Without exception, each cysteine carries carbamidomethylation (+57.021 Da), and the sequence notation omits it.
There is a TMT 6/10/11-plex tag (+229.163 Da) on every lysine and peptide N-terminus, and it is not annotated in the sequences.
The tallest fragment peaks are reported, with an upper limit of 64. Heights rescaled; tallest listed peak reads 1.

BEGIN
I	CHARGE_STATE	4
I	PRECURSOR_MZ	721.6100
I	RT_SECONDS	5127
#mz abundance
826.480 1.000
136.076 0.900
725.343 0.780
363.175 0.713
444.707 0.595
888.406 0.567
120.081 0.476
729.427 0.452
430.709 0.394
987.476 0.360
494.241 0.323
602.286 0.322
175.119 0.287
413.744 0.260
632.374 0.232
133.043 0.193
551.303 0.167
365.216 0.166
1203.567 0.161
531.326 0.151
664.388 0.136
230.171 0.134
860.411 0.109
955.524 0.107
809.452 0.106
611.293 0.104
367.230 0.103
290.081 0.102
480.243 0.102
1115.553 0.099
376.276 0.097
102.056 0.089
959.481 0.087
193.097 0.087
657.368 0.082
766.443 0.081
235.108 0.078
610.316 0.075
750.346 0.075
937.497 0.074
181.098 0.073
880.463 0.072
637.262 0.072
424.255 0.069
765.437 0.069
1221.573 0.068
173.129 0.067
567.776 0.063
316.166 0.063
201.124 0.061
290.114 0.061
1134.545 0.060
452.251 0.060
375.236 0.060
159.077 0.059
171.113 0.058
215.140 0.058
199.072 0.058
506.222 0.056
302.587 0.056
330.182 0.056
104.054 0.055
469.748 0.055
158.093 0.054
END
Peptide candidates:
1. HGGEDYVFSLLTGYCEPPTGVSLR, confident, 99%
Elemental formula: C126[13C]4H196N31[15N]O40S
Calculated monoisotopic mass: 2882.4112 Da
Precursor mass error: -0.1 ppm
Explained intensity: 83%
Backbone bonds with an ion: 16 of 23
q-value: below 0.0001
Protein match: Cytochrome c1, heme protein, mitochondrial (Cyc1, Q9D0M3)
Location: 205-228
Measured neutral mass: 2882.411 Da
Residues whose order the peaks leave open: G3-E4, L10-Y14, G20-V21, S22-L23
Matched peaks: 175.12 is y1; 375.24 is y3; 531.33 is y5; 632.37 is y6; 729.43 is y7; 365.22 is y7++; 826.48 is y8; 413.74 is y8++; 955.52 is y9; 1115.55 is y10; 367.23 is b1; 424.26 is b2; 610.32 is b4; 725.34 is b5; 363.18 is b5++; 888.41 is b6; 444.71 is b6++; 987.48 is b7; 494.24 is b7++; 1134.55 is b8; 567.78 is b8++; 1221.57 is b9; 611.29 is b9++; 158.09 is y1-NH3; 809.45 is y8-NH3; 469.75 is y9-NH3++; 1203.57 is b9-H2O; 602.29 is b9-H2O++; 860.41 is a6; 959.48 is a7; 159.08 is TG internal; 173.13 is SL-CO internal; 201.12 is SL internal; 215.14 is LT internal; 235.11 is FS internal; 290.08 is CE internal; 452.25 is PPTGV internal; 102.06 is imm. E; 120.08 is imm. F; 133.04 is imm. C(cam); 136.08 is imm. Y; 230.17 is intact tag

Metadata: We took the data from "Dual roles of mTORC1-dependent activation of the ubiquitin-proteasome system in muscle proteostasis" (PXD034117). Sample organism: Mus musculus. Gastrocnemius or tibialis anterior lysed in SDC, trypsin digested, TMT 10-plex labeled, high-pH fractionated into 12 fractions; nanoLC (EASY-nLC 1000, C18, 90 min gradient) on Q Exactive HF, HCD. Recorded for this sample: material: skeletal muscle. Proteolysis: trypsin. The experiment used Q Exactive HF as its mass spectrometer.